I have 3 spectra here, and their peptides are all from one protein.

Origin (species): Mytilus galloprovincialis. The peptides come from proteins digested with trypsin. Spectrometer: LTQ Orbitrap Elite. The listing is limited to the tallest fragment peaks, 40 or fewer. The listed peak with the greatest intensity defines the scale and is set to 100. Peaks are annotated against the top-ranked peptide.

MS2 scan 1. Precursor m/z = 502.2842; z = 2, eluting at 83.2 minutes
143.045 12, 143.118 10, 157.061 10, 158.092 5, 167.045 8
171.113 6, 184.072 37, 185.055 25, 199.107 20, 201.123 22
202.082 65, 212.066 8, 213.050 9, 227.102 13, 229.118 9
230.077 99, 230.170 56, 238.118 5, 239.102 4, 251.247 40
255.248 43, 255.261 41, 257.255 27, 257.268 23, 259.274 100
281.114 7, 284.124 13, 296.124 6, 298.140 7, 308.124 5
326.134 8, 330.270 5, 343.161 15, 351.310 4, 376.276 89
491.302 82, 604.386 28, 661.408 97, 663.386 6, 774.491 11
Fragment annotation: 143.118 (internal LG-28), 171.113 (internal LG), 201.123 (internal DL-28), 202.082 (a2), 212.066 (b2-18), 213.050 (b2-17), 229.118 (internal DL), 230.077 (b2), 230.170 (whole tag), 326.134 (b3-17), 343.161 (b3), 376.276 (y1), 491.302 (y2), 604.386 (y3), 661.408 (y4), 774.491 (y5)
Proposed sequence: NDLGLDK(+229.16) [0.99]

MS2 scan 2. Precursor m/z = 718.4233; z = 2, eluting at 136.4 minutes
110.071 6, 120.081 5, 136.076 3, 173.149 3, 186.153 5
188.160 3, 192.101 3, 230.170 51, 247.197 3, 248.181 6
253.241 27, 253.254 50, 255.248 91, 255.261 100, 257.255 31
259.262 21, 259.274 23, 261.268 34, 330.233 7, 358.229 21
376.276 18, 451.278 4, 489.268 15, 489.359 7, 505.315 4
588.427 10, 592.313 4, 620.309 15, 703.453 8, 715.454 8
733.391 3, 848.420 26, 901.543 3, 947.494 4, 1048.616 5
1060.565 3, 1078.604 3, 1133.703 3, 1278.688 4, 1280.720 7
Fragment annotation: 230.170 (whole tag), 330.233 (a1), 358.229 (b1), 376.276 (y1), 489.268 (b2), 489.359 (y2), 588.427 (y3), 592.313 (a3), 620.309 (b3), 703.453 (y4), 733.391 (b4), 848.420 (b5), 947.494 (b6), 1060.565 (b7)
Proposed sequence: (+229.16)-QMMIDVLK(+229.16) [0.99]

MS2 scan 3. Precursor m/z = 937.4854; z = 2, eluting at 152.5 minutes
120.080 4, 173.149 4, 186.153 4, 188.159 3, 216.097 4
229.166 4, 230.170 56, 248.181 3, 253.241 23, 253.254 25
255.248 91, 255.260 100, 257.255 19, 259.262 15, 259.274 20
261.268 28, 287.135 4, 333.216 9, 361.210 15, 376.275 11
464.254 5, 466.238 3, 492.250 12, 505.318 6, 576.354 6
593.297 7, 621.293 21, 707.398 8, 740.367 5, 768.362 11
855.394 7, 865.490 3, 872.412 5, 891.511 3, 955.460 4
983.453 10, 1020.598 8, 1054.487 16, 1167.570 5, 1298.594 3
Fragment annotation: 120.080 (imm F), 230.170 (whole tag), 287.135 (internal SQA), 333.216 (a1), 361.210 (b1), 376.275 (y1), 464.254 (a2), 492.250 (b2), 505.318 (y2), 576.354 (y3), 593.297 (a3), 621.293 (b3), 707.398 (y4), 740.367 (a4), 768.362 (b4), 855.394 (b5), 891.511 (y6), 955.460 (a6), 983.453 (b6), 1054.487 (b7), 1167.570 (b8)
Proposed sequence: (+229.16)-MMEFSQAIMAEK(+229.16) [0.99]

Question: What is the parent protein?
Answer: Uncharacterized protein (MGAL_10B055462, A0A8B6GZE3).

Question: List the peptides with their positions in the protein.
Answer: NDLGLDK (235-241), MMEFSQAIMAEK (247-258), QMMIDVLK (268-275).

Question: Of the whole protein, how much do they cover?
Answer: 27 of 597 residues covered (5%).